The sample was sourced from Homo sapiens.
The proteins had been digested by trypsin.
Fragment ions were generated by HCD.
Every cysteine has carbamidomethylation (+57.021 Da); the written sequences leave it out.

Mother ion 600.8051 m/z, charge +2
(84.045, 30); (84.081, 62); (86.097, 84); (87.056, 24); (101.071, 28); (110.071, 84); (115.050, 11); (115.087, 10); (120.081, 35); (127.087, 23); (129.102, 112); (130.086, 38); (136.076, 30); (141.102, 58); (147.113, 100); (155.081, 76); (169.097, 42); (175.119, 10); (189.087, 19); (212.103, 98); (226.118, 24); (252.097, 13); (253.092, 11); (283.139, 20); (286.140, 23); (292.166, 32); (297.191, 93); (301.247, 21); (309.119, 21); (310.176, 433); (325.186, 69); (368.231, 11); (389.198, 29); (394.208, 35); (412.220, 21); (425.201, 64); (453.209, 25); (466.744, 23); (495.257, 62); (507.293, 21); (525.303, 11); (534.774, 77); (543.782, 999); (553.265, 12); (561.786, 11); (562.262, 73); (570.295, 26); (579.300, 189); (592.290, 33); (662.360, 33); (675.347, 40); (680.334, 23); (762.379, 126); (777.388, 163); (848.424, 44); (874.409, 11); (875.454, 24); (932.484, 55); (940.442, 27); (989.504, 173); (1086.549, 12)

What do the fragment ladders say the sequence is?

A precursor at m/z 600.8051 with charge 2+ means a neutral mass of 1199.596 Da.

y series, read from the C-terminus, beginning at water plus a proton (19.018):
y1 147.113: +128.095 = K
y2 310.176: +163.063 = Y
y3 425.201: +115.025 = D
y4 562.262: +137.061 = H
y5 675.347: +113.085 = L/I
y6 762.379: +87.032 = S
y7 875.454: +113.075 = L/I
y8 932.484: +57.030 = G
y9 989.504: +57.020 = G
y10 1086.549: +97.045 = P
MH+ minus the last y ion: 114.05 = a mass that would fit N, or G + G

Reading the b ions from the N-terminus, with a proton (1.007) as the start:
b? 115.050: +114.043 = a mass that would fit N, or G + G
b? 212.103: +97.053 = P

That gives [gap 114.043]PGGLSLHDYK; these steps do not settle the rest. Mass does not tell L from I, so L stands for either.

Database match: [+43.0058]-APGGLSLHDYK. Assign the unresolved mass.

[+43.0058]-A accounts for the 114.043 gap (calc. 114.043).
Its calculated mass is 1199.593 Da, and the precursor gives 1199.596.

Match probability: 0.99
Interpreted peaks:
84.081  imm. K-NH3
86.097  imm. L/I
87.056  a1
110.071  imm. H
115.050  b1
127.087  int(PG-CO)
129.102  y1-H2O
130.086  y1-NH3
136.076  imm. Y
147.113  y1
155.081  int(PG)
212.103  b2
253.092  int(HD)
292.166  y2-H2O
310.176  y2
325.186  int(PGGL)
412.220  int(PGGLS)
425.201  y3
453.209  int(SLHD)
466.744  y8(2+)
495.257  y9(2+)
525.303  int(PGGLSL)
534.774  y10-H2O(2+)
543.782  y10(2+)
562.262  y4
592.290  prec-NH3(2+)
675.347  y5
762.379  y6
875.454  y7
932.484  y8
989.504  y9
1086.549  y10